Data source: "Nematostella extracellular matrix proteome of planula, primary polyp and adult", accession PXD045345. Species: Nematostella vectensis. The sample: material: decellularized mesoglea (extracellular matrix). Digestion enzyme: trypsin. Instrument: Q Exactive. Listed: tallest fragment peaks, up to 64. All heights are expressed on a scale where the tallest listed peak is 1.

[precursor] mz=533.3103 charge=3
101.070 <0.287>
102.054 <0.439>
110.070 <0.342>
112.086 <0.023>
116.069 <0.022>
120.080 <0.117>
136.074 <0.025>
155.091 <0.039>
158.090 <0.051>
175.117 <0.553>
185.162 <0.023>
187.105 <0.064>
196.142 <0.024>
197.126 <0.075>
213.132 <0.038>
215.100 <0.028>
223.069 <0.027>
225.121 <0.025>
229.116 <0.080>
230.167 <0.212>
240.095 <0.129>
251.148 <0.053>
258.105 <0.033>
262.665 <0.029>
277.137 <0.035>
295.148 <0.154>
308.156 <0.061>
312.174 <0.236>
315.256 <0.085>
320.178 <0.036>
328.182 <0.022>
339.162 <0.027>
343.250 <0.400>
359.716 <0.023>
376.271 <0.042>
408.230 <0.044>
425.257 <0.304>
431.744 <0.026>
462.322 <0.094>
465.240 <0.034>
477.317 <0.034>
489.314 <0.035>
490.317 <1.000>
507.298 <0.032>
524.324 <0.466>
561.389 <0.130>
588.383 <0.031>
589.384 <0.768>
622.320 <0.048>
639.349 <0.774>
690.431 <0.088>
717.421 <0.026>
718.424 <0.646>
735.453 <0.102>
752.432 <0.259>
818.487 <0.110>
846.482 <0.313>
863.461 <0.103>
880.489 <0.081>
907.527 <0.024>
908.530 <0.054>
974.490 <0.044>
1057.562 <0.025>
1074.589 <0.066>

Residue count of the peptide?
Residue count: 11.

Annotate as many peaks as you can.
| m/z | ion |
|---|---|
| 490.32 | b2 |
| 639.35 | y5 |
| 589.38 | b3 |
| 718.42 | b4 |
| 175.12 | y1 |
| 524.32 | y4 |
| 102.05 | Imm-E |
| 343.25 | b1 |
| 110.07 | Imm-H |
| 846.48 | b5 |
| 425.26 | y3 |
| 101.07 | Imm-Q |
| 752.43 | y6 |
| 312.17 | y2 |
| 230.17 | cleaved tag |
| 295.15 | y2-NH3 |
| 561.39 | a3 |
| 240.10 | int(EQ-H2O) |
| 120.08 | Imm-F |
| 818.49 | a5 |
| 863.46 | y7-NH3 |
| 462.32 | a2 |
| 690.43 | a4 |
| 315.26 | a1 |
| 880.49 | y7 |
| 229.12 | int(VE) |
| 1074.59 | b7 |
| 187.11 | int(DV-CO) |
| 251.15 | int(IH) |
| 158.09 | y1-NH3 |
| 622.32 | y5-NH3 |
| 408.23 | y3-NH3 |
| 213.13 | y3²⁺ |
| 320.18 | y5²⁺ |
| 465.24 | int(DVIH) |
| 258.11 | int(EQ) |
| 507.30 | y4-NH3 |
| 262.67 | y4²⁺ |
| 215.10 | int(DV) |
| 431.74 | y7-H2O²⁺ |
| 1057.56 | b7-NH3 |
| 112.09 | Imm-R-NH3 |
| 328.18 | int(IDV) |

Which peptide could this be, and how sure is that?
[+229.1629]-LFVEQIDVIHR (99%)

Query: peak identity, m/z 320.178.
Ion y5²⁺ is the peak at m/z 320.178: the last 5 residues (DVIHR), charge 2+.